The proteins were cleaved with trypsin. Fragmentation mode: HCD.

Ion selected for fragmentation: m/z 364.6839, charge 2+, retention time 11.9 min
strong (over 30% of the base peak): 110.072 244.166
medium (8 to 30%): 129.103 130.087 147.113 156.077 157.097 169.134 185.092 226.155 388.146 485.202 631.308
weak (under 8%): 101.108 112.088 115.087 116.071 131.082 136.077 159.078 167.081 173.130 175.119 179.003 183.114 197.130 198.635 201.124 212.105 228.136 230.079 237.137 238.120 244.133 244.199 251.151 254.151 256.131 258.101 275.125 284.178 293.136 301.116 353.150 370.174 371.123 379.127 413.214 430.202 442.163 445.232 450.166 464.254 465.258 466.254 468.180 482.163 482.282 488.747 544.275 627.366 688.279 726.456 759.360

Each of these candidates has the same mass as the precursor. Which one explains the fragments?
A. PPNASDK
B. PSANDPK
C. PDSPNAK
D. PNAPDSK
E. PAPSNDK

PSANDPK, choice B.

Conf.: very strong, 99%
Explained peaks: y2 (244.166) | b5 (485.202) | y1-H2O (129.103) | y1 (147.113) | y2-H2O (226.155) | y6 (631.308) | b2 (185.092) | a2 (157.097) | internal SAND (388.146) | y1-NH3 (130.087) | a3 (228.136) | b2-H2O (167.081) | b3-H2O (238.120) | internal SA (159.078) | imm. K (101.108) | internal ND (230.079) | b4 (370.174) | b3 (256.131) | y5 (544.275) | internal AND (301.116) | internal SA-CO (131.082) | b5-NH3 (468.180) | b4-NH3 (353.150)